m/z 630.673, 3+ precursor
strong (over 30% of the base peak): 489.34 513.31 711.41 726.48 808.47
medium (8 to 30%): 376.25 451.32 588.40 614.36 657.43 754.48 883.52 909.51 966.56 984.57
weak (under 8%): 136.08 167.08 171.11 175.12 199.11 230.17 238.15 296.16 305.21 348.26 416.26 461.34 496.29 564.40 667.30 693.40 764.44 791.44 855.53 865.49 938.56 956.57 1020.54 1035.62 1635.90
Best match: [TMTpro]-ALVS[Phospho]PETPPTPGALR, very high, 99%
Theoretical neutral mass: 1888.9984 Da
Measured neutral mass: 1888.997 Da
Order not shown by the fragments: S4-E6, G12-L14
Fragment ions: 175.12 y1+, 416.26 y4+, 513.31 y5+, 614.36 y6+, 711.41 y7+, 808.47 y8+, 909.51 y9+, 376.25 b1+, 489.34 b2+, 588.40 b3+, 496.29 y5-NH3+, 693.40 y7-H2O+, 791.44 y8-NH3+, 1020.54 y10-H2O+, 657.43 b4-H3PO4+, 754.48 b5-H3PO4+, 883.52 b6-H3PO4+, 984.57 b7-H3PO4+, 348.26 a1+, 461.34 a2+, 171.11 internal-TP-CO, 199.11 internal-TP, 296.16 internal-TPP, 305.21 tag ion

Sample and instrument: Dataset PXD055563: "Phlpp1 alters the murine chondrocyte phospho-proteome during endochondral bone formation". The sample originates from Mus musculus. Conditions of this sample: material: chondrocytes; extract: phosphopeptide enriched (Fe-NTA); fraction: 06. Proteins were subjected to digestion with trypsin. The mass spectrometer used for acquisition was Orbitrap Fusion Lumos.